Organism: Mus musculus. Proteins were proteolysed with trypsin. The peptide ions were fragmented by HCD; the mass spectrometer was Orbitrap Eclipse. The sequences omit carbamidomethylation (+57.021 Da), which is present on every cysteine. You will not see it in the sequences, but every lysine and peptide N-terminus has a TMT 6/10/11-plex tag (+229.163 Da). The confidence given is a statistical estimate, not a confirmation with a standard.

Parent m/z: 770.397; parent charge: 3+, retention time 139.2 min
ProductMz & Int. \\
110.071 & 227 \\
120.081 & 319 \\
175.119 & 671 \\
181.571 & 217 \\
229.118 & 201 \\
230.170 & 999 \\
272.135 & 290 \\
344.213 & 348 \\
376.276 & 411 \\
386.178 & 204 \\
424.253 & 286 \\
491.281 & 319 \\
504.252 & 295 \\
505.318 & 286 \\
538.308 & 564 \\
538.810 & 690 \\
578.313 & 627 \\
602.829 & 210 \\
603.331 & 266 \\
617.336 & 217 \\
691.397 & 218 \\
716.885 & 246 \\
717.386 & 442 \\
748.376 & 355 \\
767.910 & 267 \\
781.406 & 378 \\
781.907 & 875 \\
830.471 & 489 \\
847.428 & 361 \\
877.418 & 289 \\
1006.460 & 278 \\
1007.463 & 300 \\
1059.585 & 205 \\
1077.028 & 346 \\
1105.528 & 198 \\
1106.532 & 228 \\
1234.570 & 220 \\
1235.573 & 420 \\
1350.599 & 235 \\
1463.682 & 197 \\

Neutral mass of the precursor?
The m/z less the proton mass (1.00728), all multiplied by 3, is 2308.169 Da.

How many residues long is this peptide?
17 residues in total.

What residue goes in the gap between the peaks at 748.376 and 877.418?
Spacing 129.042 -> glutamate (E), residue mass 129.043.

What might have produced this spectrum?
NFSLRIDEVEEMLTNNR
Confidence: firm

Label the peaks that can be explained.
175.119	y_1
504.252	y_4
617.336	y_5
748.376	y_6
877.418	y_7
1006.460	y_8
1105.528	y_9
1234.570	y_10
344.213	b_1
491.281	b_2
578.313	b_3
691.397	b_4
424.253	b_5++
538.308	b_7++
602.829	b_8++
716.885	b_10++
781.406	b_11++
272.135	y_2-NH3
386.178	y_3-NH3
830.471	b_5-NH3
229.118	ID internal
120.081	F immonium
230.170	cleaved tag
538.810	b_7++ 13C
603.331	b_8++ 13C
1007.463	y_8 13C
1106.532	y_9 13C

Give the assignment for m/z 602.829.
m/z 602.829 is assigned as b_8++, that is, the first 8 residues (NFSLRIDE), charge 2+.

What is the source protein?
NADH dehydrogenase [ubiquinone] iron-sulfur protein 2, mitochondrial (Ndufs2, Q91WD5), residues 250 to 266.